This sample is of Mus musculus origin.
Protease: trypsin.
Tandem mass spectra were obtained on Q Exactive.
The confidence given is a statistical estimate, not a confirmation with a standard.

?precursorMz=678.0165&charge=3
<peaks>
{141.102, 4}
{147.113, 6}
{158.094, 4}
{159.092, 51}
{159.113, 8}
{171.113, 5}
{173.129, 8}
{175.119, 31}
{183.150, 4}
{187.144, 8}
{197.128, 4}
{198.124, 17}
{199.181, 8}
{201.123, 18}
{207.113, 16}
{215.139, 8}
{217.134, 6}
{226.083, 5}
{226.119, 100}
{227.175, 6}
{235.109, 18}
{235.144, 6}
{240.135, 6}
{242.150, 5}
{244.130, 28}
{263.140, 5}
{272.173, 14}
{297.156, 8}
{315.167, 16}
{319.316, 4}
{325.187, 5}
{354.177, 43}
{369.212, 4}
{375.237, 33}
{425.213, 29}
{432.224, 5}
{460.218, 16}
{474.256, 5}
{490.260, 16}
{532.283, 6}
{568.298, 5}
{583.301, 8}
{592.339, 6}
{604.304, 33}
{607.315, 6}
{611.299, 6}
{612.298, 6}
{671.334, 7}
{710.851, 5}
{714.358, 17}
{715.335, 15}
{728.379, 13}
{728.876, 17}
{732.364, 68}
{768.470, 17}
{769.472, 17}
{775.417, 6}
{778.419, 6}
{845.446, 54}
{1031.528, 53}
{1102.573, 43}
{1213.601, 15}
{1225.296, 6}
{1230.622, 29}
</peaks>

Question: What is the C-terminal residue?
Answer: Arginine, i.e. R.

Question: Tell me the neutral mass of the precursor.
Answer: 2031.028 Da. Working: subtract the proton mass 1.00728 from the m/z, then multiply by 3.

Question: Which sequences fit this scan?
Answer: GSVAYVPQQAWIQNDSLR [99%]

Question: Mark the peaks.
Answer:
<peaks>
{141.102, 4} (?)
{147.113, 6} (?)
{158.094, 4} (y(1)-NH3)
{159.092, 51} (immonium W)
{159.113, 8} (?)
{171.113, 5} (VA internal)
{173.129, 8} (SL-CO internal)
{175.119, 31} (y(1))
{183.150, 4} (?)
{187.144, 8} (?)
{197.128, 4} (VP internal)
{198.124, 17} (?)
{199.181, 8} (?)
{201.123, 18} (SL internal)
{207.113, 16} (AY-CO internal)
{215.139, 8} (?)
{217.134, 6} (?)
{226.083, 5} (?)
{226.119, 100} (b(3)-H2O)
{227.175, 6} (?)
{235.109, 18} (AY internal)
{235.144, 6} (YV-CO internal)
{240.135, 6} (?)
{242.150, 5} (IQ internal)
{244.130, 28} (b(3))
{263.140, 5} (YV internal)
{272.173, 14} (?)
{297.156, 8} (b(4)-H2O)
{315.167, 16} (b(4))
{319.316, 4} (?)
{325.187, 5} (VPQ internal)
{354.177, 43} (PQQ internal)
{369.212, 4} (?)
{375.237, 33} (y(3))
{425.213, 29} (PQQA internal)
{432.224, 5} (?)
{460.218, 16} (b(5)-H2O)
{474.256, 5} (?)
{490.260, 16} (y(4))
{532.283, 6} (?)
{568.298, 5} (?)
{583.301, 8} (?)
{592.339, 6} (?)
{604.304, 33} (y(5))
{607.315, 6} (?)
{611.299, 6} (PQQAW internal)
{612.298, 6} (?)
{671.334, 7} (y(11)-NH3++)
{710.851, 5} (?)
{714.358, 17} (y(6)-H2O)
{715.335, 15} (y(6)-NH3)
{728.379, 13} (y(12)++)
{728.876, 17} (y(12)++ isotope)
{732.364, 68} (y(6))
{768.470, 17} (?)
{769.472, 17} (?)
{775.417, 6} (?)
{778.419, 6} (?)
{845.446, 54} (y(7))
{1031.528, 53} (y(8))
{1102.573, 43} (y(9))
{1213.601, 15} (y(10)-NH3)
{1225.296, 6} (?)
{1230.622, 29} (y(10))
</peaks>

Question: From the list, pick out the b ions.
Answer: b3 and b4.